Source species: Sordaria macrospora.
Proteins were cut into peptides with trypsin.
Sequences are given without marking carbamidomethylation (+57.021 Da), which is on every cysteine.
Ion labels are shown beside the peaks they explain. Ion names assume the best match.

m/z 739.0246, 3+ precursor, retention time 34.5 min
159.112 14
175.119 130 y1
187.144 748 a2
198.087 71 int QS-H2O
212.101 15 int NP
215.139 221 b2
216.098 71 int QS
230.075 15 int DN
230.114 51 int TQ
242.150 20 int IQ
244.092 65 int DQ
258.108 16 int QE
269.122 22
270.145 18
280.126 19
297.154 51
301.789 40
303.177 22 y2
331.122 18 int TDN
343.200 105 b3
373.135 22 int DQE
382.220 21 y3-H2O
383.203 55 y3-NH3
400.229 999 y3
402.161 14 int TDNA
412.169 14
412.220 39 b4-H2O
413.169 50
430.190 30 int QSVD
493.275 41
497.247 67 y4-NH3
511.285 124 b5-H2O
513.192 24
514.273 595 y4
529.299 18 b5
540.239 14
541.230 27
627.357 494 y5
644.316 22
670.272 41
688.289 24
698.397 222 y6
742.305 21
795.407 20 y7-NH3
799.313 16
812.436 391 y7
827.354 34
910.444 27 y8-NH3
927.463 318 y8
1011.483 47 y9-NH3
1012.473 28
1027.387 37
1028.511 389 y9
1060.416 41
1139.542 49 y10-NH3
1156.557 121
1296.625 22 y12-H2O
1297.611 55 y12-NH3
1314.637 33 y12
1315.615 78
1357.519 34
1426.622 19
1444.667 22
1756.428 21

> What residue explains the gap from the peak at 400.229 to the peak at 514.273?
The step is 114.044; asparagine (N) has residue mass 114.043 and matches it.

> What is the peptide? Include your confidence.
TIQSVDQEGTQTDNALNPQR
Probability correct: 99%

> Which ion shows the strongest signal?
The signal at m/z 400.229 is annotated y3: the last 3 residues (PQR), charge 1+.

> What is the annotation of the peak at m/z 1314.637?
m/z 1314.637: y12, the last 12 residues (GTQTDNALNPQR), charge 1+.